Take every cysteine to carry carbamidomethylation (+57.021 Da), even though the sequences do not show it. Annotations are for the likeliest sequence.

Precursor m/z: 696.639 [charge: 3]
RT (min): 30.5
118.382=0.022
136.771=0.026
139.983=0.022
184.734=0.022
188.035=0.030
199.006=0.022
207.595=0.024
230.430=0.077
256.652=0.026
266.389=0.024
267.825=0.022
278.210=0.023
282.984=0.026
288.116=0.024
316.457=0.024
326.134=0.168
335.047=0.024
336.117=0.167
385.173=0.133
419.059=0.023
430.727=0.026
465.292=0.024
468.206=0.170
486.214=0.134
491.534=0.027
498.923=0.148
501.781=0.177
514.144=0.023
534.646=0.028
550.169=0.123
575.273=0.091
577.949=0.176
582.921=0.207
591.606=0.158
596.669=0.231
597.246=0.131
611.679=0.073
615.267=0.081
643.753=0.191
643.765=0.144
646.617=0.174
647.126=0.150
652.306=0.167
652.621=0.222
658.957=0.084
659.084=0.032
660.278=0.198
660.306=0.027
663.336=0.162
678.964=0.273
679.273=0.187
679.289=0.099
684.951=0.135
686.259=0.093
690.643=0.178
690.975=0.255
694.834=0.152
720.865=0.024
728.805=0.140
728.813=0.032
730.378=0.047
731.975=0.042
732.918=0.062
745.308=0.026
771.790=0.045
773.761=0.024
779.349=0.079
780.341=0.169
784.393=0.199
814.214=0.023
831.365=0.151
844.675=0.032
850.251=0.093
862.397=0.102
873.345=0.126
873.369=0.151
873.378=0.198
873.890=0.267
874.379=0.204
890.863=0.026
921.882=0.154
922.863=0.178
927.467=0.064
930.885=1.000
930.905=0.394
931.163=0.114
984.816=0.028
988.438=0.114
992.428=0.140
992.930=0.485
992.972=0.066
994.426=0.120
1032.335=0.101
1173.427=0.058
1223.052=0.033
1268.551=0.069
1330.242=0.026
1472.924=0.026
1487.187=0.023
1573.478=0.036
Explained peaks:
y3 +Y[+79.9663]CK 550.169
y8 1173.427
y9^2 +I 643.765
y10^2 +A 679.273
y11^2 +V 728.813
y12^2 +T 779.349
y14^2 +ST 873.378
y15^2 +D 930.885
y15-18^2 921.882
b3-17 326.134
b6-17 615.267
b8-18 784.393
b11-18^2 575.273
precursor-18^3 690.643
precursor-17^3 690.975
Possible sequences: {"NLDSTTVAIHDEEIY[+79.9663]CK": "99%"}
Molecular formula: C85H135N22O35PS; Calculated mass: 2086.8919 Da; Explained intensity: 26%; Organism: Homo sapiens; Precursor neutral mass: 2086.895 Da; Stretches of unproven order: N1-L2, S4-T5, H10-I14, Y15-K17

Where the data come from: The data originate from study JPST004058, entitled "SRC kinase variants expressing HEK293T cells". Sample species: Homo sapiens. The sample: strain: HEK293T; material: cell lysate; extract: TiO2 phosphopeptide enrichment. Digest: trypsin.